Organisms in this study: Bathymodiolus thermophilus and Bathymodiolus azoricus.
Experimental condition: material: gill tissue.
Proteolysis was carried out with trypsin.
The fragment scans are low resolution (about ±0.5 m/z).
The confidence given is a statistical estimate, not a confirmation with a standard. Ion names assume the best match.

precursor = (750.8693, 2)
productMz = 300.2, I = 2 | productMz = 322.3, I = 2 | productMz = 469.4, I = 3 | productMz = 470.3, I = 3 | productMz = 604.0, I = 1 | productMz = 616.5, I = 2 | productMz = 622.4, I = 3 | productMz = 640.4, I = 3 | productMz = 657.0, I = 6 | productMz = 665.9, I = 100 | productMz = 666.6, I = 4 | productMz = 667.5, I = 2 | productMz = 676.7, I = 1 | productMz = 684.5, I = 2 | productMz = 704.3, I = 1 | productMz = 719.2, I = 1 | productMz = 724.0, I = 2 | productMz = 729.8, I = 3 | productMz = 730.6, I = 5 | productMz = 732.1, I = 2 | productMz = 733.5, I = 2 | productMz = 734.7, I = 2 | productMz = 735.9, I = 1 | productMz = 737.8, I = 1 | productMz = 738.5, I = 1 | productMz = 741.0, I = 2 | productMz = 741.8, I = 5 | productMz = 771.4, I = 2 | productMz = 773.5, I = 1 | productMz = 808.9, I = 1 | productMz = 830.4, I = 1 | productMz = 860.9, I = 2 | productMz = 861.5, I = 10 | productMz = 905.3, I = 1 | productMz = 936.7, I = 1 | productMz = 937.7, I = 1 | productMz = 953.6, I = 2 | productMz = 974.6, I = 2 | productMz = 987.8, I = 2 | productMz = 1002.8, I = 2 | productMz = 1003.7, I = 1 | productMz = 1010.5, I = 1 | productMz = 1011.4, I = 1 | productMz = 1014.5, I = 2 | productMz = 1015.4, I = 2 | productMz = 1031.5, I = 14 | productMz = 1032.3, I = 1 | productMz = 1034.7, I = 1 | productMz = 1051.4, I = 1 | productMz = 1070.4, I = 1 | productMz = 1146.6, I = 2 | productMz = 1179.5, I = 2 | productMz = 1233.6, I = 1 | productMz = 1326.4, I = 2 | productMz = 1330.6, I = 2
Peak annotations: 322.3 -> y2, 469.4 -> y3, 730.6 -> y5, 861.5 -> y6, 1031.5 -> y8, 665.9 -> y11++, 640.4 -> b7, 771.4 -> b8, 1179.5 -> b11, 657.0 -> y11-H2O++, 622.4 -> b7-H2O, 741.8 -> prec-H2O++, 1032.3 -> y8 13C
Ranked matches: {"GLPSDGIMNFFFR": "99%"}
Elemental formula: C70H101N17O18S; Calculated monoisotopic mass: 1499.7231 Da; Cleavages seen: 6 of 12; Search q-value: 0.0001; Precursor neutral mass: 1499.724 Da; Stretches of unproven order: G1-L2, P3-D5, G6-I7, N9-F10, F12-R13